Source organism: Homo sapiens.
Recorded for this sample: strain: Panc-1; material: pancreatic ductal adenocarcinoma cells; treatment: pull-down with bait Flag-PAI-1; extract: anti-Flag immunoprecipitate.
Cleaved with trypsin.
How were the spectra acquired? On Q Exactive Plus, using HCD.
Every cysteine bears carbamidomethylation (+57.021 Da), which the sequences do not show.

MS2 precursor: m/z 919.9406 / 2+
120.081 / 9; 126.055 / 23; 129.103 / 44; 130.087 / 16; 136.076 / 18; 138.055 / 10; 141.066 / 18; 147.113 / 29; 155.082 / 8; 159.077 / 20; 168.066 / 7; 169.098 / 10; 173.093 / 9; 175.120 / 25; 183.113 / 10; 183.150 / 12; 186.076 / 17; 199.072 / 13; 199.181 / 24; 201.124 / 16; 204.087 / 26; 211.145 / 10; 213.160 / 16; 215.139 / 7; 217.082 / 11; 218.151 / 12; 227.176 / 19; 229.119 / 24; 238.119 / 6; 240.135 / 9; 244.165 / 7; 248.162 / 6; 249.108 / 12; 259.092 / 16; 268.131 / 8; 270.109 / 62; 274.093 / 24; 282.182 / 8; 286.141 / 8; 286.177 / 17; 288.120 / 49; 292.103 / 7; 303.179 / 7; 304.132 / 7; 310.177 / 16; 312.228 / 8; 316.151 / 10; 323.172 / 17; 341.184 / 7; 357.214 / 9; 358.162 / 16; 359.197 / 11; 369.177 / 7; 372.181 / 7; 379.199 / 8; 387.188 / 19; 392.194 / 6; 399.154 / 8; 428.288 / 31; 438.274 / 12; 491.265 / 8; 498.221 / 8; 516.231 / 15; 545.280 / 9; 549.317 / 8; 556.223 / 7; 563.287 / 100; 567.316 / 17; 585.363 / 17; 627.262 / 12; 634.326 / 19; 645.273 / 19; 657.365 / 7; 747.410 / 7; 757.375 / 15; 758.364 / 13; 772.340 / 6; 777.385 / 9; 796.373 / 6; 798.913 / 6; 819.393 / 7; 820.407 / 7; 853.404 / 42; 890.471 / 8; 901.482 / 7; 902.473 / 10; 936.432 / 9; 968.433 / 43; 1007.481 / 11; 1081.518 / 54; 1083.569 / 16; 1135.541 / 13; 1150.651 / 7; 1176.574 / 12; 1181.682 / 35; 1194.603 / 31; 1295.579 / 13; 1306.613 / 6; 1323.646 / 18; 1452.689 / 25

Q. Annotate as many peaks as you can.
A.
m/z 147.113: y1 +K
m/z 310.177: y2 +Y
m/z 438.274: y3 +K
m/z 567.316: y4 +E
m/z 853.404: y7 +GND
m/z 968.433: y8 +D
m/z 1081.518: y9 +L
m/z 1194.603: y10 +I
m/z 1323.646: y11 +E
m/z 1452.689: y12 +E
m/z 159.077: b2 +AS
m/z 288.120: b3 +E
m/z 387.188: b4 +V
m/z 516.231: b5 +E
m/z 645.273: b6 +E
m/z 758.364: b7 +I
m/z 129.103: y1-H2O
m/z 130.087: y1-NH3
m/z 1306.613: y11-NH3
m/z 141.066: b2-H2O
m/z 270.109: b3-H2O
m/z 369.177: b4-H2O
m/z 498.221: b5-H2O
m/z 627.262: b6-H2O
m/z 286.141: internal LDG
m/z 316.151: internal SEV
m/z 358.162: internal EVE
m/z 136.076: imm. Y

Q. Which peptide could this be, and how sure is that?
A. ASEVEEILDGNDEKYK
Est. probability: 99%

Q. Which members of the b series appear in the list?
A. b2, b3, b4, b5, b6 and b7.

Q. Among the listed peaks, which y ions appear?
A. y1, y2, y3, y4, y7, y8, y9, y10, y11 and y12.

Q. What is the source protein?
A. SWI/SNF-related matrix-associated actin-dependent regulator of chromatin subfamily B member 1 (SMARCB1, Q12824), residues 93 to 108.

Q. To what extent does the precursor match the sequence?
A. Expected m/z 919.9364; deviation +4.6 ppm.